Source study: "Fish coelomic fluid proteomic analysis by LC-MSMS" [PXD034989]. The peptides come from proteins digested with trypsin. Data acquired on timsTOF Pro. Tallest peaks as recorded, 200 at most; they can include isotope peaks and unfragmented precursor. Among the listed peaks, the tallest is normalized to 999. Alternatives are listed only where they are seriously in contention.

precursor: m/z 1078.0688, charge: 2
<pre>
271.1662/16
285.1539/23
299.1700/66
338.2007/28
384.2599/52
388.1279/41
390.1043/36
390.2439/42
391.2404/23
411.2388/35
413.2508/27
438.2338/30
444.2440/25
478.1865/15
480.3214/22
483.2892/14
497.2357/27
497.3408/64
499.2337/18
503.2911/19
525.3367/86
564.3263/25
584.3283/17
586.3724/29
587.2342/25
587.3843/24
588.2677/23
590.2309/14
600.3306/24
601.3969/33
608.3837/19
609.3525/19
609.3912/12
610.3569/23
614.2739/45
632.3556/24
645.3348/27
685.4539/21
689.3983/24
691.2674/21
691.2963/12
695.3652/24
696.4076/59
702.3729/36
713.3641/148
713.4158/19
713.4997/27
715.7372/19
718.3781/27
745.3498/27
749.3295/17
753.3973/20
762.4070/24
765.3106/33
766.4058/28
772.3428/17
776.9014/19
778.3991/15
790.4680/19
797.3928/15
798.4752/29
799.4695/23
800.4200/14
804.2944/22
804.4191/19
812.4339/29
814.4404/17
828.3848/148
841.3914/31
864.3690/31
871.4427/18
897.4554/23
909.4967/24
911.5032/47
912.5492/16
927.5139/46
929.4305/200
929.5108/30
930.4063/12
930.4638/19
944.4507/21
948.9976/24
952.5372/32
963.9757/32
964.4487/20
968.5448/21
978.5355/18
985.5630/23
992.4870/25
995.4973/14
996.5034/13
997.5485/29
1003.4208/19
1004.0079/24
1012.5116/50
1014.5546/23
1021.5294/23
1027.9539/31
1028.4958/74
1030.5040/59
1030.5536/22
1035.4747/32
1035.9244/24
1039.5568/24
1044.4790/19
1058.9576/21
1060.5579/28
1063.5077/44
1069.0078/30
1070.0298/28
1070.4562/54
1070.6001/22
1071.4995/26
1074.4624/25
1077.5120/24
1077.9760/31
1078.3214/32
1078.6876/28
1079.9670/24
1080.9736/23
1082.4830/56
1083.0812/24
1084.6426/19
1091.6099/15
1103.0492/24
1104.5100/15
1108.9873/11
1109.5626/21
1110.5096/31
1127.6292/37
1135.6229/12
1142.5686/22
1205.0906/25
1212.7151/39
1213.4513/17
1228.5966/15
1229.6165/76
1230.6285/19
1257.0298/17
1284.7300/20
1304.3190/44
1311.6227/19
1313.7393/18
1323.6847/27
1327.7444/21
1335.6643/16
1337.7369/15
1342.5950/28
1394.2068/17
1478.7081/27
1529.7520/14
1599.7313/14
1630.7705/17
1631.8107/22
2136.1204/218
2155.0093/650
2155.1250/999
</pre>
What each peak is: 438.2338 (y4+) | 713.3641 (y7+ +GFA) | 828.3848 (y8+ +D) | 929.4305 (y9+ +T) | 1028.4958 (y10+ +V) | 1228.5966 (y12+ +SL) | 1529.7520 (y15+ +SDV) | 1630.7705 (y16+ +T) | 1021.5294 (y20++) | 299.1700 (b3+ +LGQ) | 525.3367 (b5+ +LL) | 713.4158 (b7+ +TS) | 927.5139 (b9+ +DV) | 1014.5546 (b10+ +S) | 1127.6292 (b11+ +L) | 1327.7444 (b13+ +VT) | 1012.5116 (y20-H2O++) | 608.3837 (b6-H2O+) | 609.3525 (b6-NH3+) | 909.4967 (b9-H2O+) | 497.3408 (a5+) | 2155.1250 (precursor+) | 609.3912 (b6-H2O+ 13C)
Putative peptide: LGQLLTSDVSLVTDGFAGFSK
ID confidence: 99%
Modified residues: none
Chemical formula: C97H155N23O32
Calculated monoisotopic mass: 2154.1208 Da
Error: +1.0 ppm
Intensity explained: 34%
Backbone bonds with an ion: 12 of 20
Observed mass: 2154.123 Da